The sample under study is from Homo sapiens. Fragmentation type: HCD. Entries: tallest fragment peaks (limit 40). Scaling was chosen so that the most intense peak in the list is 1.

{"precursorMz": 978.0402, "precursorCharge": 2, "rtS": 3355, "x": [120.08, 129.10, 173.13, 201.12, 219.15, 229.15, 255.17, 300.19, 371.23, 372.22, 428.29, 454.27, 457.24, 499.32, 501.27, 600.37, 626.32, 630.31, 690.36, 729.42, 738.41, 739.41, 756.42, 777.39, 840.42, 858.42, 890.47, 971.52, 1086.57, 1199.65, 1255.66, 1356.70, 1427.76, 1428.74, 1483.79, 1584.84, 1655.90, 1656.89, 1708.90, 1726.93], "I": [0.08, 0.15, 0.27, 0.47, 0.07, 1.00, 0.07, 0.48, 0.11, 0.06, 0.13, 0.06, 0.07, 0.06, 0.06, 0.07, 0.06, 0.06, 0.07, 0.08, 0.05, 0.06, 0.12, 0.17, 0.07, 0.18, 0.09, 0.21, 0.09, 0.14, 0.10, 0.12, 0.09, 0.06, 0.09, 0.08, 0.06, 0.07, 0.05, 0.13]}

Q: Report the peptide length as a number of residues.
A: Residue count: 19.

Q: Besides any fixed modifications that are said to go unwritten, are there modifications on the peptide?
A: Modifications to report: none.

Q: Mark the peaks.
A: 173.13 -> a2, 201.12 -> b2, 229.15 -> y2, 300.19 -> b3, 371.23 -> b4, 372.22 -> internal TAKA, 428.29 -> y4, 454.27 -> b5-H2O, 499.32 -> y5, 600.37 -> y6, 626.32 -> b7-NH3, 729.42 -> y7, 738.41 -> b8-H2O, 739.41 -> b8-NH3, 756.42 -> b8, 1086.57 -> y10, 1199.65 -> y11, 1483.79 -> y14, 1584.84 -> y15, 1655.90 -> b16, 1656.89 -> b16 isotope, 1708.90 -> b17-H2O, 1726.93 -> b17

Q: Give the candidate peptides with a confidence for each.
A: SLVATGNLLDLEETAKAPL
Probability: 99%
Not ruled out: -